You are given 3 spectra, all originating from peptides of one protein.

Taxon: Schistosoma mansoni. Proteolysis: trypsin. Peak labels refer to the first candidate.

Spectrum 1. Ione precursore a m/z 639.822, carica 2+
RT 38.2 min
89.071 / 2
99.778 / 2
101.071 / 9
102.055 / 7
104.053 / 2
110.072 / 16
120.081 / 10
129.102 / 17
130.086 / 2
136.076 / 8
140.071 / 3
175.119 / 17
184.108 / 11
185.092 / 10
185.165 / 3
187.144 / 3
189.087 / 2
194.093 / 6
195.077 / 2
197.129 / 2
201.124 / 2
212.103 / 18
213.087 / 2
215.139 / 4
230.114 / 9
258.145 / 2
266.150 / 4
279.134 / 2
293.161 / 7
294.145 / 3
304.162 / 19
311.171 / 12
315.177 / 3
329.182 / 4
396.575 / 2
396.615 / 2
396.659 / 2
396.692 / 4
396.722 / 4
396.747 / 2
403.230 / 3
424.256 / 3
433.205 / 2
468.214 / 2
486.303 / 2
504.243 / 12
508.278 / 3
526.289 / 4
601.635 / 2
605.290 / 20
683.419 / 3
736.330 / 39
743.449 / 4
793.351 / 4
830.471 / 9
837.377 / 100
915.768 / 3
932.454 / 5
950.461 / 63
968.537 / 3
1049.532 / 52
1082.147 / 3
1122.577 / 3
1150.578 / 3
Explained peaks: y1 (175.12); y2 (304.16); y3 (433.21); y4 (504.24); y5 (605.29); y6 (736.33); y7 (837.38); y8 (950.46); y9 (1049.53); y10 (1150.58); b2 (230.11); b3 (329.18); y5-H2O++ (294.15); y8-H2O (932.45); b2-H2O (212.10); b2-NH3 (213.09); b3-H2O (311.17); b4-H2O (424.26); b5-NH3 (526.29); a1 (101.07); LT-CO internal (187.14); LT-H2O internal (197.13); TV internal (201.12); LT internal (215.14); E immonium (102.06); M immonium (104.05)
Leading candidate: QTVLTMTAEER
Chance of being right: 0.99

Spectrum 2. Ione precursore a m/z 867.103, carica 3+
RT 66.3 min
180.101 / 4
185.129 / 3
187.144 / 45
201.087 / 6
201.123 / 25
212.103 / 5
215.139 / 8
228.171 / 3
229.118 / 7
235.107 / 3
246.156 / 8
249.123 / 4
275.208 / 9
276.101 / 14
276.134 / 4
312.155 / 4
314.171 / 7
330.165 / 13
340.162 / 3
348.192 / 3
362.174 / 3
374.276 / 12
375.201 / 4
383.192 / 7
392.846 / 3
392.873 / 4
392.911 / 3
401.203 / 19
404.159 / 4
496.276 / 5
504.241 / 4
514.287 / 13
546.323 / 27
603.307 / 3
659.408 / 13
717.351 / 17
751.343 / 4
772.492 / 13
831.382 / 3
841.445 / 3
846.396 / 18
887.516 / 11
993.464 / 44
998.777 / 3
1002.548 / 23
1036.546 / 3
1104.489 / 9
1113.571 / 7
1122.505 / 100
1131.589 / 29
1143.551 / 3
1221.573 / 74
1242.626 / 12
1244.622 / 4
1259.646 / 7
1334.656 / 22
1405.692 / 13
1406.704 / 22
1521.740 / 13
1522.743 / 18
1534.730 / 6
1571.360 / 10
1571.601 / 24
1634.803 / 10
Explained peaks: y2 (275.21); y3 (374.28); y5 (546.32); y6 (659.41); y7 (772.49); y8 (887.52); y9 (1002.55); y10 (1131.59); y11 (1259.65); y12 (1406.70); y13 (1521.74); b2 (215.14); b3 (362.17); y10-H2O (1113.57); y11-NH3 (1242.63); a2 (187.14); TFV internal (348.19); M[+15.9949]QQ internal (404.16); LDFQ internal (504.24); y13 M+1 (1522.74)
Leading candidate: TLM[+15.9949]QQTFVLDFQEDDLIGDVKK
Chance of being right: 0.99

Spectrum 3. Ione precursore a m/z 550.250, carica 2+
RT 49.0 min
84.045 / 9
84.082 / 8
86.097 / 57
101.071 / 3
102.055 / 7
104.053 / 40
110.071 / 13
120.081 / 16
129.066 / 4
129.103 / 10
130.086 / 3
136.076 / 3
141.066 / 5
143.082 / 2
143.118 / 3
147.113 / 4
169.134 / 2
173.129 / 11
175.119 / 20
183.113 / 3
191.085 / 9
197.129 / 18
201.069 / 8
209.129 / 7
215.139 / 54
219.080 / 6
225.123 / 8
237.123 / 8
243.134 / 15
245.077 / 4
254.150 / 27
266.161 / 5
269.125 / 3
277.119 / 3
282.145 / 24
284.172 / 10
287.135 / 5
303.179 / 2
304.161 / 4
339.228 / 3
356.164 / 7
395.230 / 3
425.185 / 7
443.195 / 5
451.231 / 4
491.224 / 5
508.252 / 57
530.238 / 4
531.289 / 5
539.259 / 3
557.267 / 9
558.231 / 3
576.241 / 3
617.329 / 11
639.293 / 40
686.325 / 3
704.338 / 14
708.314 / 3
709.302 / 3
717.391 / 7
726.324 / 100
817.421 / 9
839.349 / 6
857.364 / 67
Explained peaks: y1 (175.12); y2 (304.16); y3 (451.23); y4 (508.25); y5 (639.29); y6 (726.32); y7 (857.36); b2 (243.13); y2-NH3 (287.14); y4-NH3 (491.22); y6-H2O (708.31); y6-NH3 (709.30); y7-H2O (839.35); b2-H2O (225.12); b3-H2O (356.16); b4-H2O (443.20); a1 (102.06); a2 (215.14); MS-CO internal (191.09); MS-H2O internal (201.07); MS internal (219.08); FE internal (277.12); E-H2O immonium (84.05); L/I immonium (86.10); M immonium (104.05); F immonium (120.08)
Leading candidate: ELMSMGFER
Chance of being right: 0.99

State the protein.
UV excision repair protein RAD23 (Rad23, A9CBJ4).

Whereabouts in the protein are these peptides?
TLMQQTFVLDFQEDDLIGDVKK (7-28), ELMSMGFER (159-167), QTVLTMTAEER (300-310).

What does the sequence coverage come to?
12% coverage, from 42 of 354 residues.